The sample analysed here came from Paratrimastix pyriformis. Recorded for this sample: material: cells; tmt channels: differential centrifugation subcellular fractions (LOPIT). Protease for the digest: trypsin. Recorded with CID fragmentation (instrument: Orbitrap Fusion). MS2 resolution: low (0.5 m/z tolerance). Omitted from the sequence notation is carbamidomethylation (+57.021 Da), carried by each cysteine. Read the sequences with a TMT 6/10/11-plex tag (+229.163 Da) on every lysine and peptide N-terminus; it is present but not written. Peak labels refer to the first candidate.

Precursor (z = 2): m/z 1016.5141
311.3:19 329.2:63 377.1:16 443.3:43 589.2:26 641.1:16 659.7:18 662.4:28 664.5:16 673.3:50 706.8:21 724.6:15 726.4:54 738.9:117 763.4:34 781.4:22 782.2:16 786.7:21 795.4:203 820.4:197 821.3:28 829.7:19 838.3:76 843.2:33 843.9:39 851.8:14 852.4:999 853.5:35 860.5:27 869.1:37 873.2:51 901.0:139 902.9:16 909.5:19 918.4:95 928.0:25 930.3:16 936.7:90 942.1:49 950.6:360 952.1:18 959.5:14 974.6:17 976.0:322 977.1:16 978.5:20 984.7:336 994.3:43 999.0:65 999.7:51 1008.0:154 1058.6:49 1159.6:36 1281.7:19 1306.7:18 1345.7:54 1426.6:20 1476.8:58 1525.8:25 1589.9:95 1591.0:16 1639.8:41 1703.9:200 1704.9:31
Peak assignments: 329.2: y3; 443.3: y4; 726.4: b4; 1058.6: b7; 1345.7: b10; 1476.8: b11; 738.9: b11^2+; 1589.9: b12; 795.4: b12^2+; 1703.9: b13; 852.4: b13^2+; 901.0: b14^2+; 950.6: b15^2+; 1591.0: b12 isotope; 1704.9: b13 isotope
First choice: M[Oxidation]VLHFGQTGEMLNPVN 0.99
PTMs: oxidation on M1 | Molecular formula: C86[13C]4H143N22[15N]O26S2 | Calculated monoisotopic mass: 2031.0121 Da | Matched intensity: 51% | Bond coverage: 8 of 15 | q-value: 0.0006